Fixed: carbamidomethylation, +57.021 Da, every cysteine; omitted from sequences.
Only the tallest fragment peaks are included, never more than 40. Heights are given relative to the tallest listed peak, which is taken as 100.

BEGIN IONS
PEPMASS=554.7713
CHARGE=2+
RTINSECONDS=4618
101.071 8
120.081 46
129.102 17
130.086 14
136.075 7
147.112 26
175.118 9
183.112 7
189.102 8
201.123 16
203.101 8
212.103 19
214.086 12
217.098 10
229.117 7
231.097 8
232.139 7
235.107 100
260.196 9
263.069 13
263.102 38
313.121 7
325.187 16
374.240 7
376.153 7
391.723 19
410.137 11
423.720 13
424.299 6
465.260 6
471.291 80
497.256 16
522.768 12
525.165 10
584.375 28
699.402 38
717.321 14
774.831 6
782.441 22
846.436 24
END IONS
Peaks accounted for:
mz,ion
147.11,y1
260.20,y2
374.24,y3
471.29,y4
584.38,y5
699.40,y6
846.44,y7
423.72,y7²⁺
497.26,y8²⁺
263.10,b2
410.14,b3
525.17,b4
129.10,y1-H2O
130.09,y1-NH3
782.44,y7-CH4SO
391.72,y7-CH4SO²⁺
465.26,y8-CH4SO²⁺
235.11,a2
522.77,prec-CH4SO²⁺
201.12,DL-CO internal
212.10,PN internal
229.12,DL internal
263.07,M[Oxidation]D internal
325.19,LPN internal
376.15,M[Oxidation]DL internal
120.08,F immonium
Peptide call: N[Deamidated]FM[Oxidation]DLPNIK
Estimated confidence: 0.99
PTMs: deamidation on N1 and oxidation on M3; Molecular formula: C49H77N11O16S; Intensity explained: 84%; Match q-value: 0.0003; Measured neutral mass: 1107.528 Da

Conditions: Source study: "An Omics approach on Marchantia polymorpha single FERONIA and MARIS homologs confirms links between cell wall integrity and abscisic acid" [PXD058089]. Origin (species): Marchantia polymorpha. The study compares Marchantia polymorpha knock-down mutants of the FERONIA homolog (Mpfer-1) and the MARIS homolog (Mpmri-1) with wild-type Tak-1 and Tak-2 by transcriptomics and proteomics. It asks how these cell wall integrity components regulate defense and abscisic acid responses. Experimental condition: run type: fraction series; material: thallus with rhizoids; pooled conditions: Tak-1, Tak-2, Mpfer-1, Mpmri-1; extract: strong cation exchange fractionation; fraction: SCX fraction 5. Digestion: trypsin. Tandem mass spectra were obtained on Q Exactive Plus by means of HCD fragmentation.